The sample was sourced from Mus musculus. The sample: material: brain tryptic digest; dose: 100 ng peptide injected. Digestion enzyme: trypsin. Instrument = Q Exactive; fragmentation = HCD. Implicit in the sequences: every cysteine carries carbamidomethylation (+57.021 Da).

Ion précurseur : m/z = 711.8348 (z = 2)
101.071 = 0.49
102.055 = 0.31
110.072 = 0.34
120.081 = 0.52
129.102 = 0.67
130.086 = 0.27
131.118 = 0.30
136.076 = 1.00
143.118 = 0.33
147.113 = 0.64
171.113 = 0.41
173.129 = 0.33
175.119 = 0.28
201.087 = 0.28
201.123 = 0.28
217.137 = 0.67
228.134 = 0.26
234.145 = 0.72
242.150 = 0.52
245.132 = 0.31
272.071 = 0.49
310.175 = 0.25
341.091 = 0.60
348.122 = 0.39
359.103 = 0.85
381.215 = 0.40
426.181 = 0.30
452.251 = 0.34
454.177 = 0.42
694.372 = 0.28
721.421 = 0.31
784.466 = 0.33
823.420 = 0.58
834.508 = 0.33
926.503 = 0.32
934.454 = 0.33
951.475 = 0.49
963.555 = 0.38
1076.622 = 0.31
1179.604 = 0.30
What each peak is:
immonium Q	101.071
immonium E	102.055
immonium F	120.081
y1-H2O	129.102
y1-NH3	130.086
y1	147.113
SL-CO internal	173.129
SL internal	201.123
y2	234.145
LQ internal	242.150
b2	272.071
b3-H2O	341.091
b3	359.103
y3	381.215
y4	452.251
b4-H2O	454.177
y6	694.372
y7	823.420
y8-NH3	934.454
y8	951.475
Possible sequences:
1. CQ[Ammonia-loss]SLQEELAFSK (leaning)
Neutral mass: 1421.655 Da